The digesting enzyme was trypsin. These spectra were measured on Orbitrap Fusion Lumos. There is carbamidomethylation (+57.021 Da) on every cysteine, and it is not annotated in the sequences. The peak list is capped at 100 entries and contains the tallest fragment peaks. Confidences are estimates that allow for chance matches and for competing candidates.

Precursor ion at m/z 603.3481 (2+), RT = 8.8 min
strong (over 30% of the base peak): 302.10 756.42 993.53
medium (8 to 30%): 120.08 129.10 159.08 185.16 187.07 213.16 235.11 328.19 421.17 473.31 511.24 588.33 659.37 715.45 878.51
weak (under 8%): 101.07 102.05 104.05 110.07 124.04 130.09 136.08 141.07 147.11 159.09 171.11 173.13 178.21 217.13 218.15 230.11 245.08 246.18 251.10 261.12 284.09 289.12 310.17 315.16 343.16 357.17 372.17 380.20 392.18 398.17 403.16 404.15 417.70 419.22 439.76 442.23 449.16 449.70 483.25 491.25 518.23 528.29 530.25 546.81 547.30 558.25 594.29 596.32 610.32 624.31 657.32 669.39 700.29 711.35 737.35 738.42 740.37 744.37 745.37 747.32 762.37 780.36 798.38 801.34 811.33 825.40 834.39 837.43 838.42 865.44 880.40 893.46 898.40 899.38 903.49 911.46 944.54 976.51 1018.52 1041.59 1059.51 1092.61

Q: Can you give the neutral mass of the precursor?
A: Multiplying (m/z − 1.00728) by 2 gives a neutral mass of 1204.682 Da.

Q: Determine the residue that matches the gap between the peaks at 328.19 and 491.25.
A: Here the gap is 163.06, a match for tyrosine (Y) with its residue mass of 163.06.

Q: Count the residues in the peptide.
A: The peptide is 10 residues long.

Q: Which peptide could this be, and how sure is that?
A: LVDYLEGIRK, 99%

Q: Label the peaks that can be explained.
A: 102.05 (immonium E) | 129.10 (y1-H2O) | 130.09 (y1-NH3) | 136.08 (immonium Y) | 147.11 (y1) | 185.16 (a2) | 213.16 (b2) | 310.17 (b3-H2O) | 328.19 (b3) | 392.18 (internal-DYL) | 439.76 (y7^2+) | 473.31 (y4) | 491.25 (b4) | 546.81 (y9^2+) | 715.45 (y6) | 878.51 (y7) | 903.49 (b8) | 976.51 (y8-NH3) | 993.53 (y8) | 1092.61 (y9)

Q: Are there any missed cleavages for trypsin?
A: Cleavage was missed after R9, for a total of 1.

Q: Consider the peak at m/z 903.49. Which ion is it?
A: m/z 903.49 is b8: the first 8 residues (LVDYLEGI), charge 1+.

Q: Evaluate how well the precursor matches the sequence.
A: Since the calculated m/z is 603.3481, the error works out to +0.1 ppm.

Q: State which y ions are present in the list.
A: y1, y4, y6, y7, y8 and y9.